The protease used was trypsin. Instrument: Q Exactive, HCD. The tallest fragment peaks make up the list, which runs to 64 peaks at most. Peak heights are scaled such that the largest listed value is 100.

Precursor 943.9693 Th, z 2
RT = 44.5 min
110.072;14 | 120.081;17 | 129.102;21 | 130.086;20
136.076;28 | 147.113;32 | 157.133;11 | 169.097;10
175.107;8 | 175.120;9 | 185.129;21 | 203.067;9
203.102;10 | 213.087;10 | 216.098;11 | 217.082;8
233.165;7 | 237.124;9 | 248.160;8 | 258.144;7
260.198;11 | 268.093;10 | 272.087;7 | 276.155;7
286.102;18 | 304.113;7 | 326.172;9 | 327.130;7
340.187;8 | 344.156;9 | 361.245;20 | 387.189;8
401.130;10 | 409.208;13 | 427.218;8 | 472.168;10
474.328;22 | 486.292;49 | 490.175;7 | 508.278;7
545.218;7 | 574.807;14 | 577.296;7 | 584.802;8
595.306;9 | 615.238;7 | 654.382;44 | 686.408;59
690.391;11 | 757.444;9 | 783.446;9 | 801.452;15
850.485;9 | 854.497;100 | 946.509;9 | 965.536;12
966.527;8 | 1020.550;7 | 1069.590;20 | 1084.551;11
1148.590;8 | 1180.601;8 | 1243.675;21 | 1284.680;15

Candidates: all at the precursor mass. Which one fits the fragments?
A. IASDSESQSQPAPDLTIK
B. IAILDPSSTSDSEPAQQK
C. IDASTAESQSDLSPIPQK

A.

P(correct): 99%
Marked peaks: y1 at 147.113 | y2 at 260.198 | y3 at 361.245 | y4 at 474.328 | y6 at 686.408 | y7 at 757.444 | y8 at 854.497 | y10 at 1069.590 | y12 at 1284.680 | b2 at 185.129 | b4 at 387.189 | y1-H2O at 129.102 | y1-NH3 at 130.086 | y9-NH3 at 965.536 | a2 at 157.133 | internal SES-H2O at 286.102 | internal SES at 304.113 | internal PDL at 326.172 | internal QSQ at 344.156 | internal PDLT at 427.218 | internal PAPDLT at 595.306